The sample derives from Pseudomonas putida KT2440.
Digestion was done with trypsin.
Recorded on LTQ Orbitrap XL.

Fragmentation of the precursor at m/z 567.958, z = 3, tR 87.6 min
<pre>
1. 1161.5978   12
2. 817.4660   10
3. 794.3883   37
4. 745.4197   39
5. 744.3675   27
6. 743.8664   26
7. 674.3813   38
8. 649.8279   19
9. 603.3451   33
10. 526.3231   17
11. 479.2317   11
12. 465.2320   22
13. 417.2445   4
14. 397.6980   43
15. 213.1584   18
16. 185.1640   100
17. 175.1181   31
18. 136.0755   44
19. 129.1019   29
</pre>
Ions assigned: {"175.12": "y1 +R", "417.24": "y3 +LE", "603.35": "y5 +SV", "674.38": "y6 +A", "745.42": "y7 +A", "794.39": "b7", "397.70": "b7(2+)", "479.23": "b8(2+) +Y", "185.16": "int(VL-28)", "213.16": "int(VL)", "136.08": "Imm-Y"}
Candidates:
- HRLSNEGYAASVLER (confidence 0.90)
Modified residues: none; Bond coverage: 6 of 14; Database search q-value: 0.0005; From protein: Glycosyl transferase, group 2 family protein (PP_1793, Q88LY3); Protein's organism: Pseudomonas putida; Precursor neutral mass: 1700.852 Da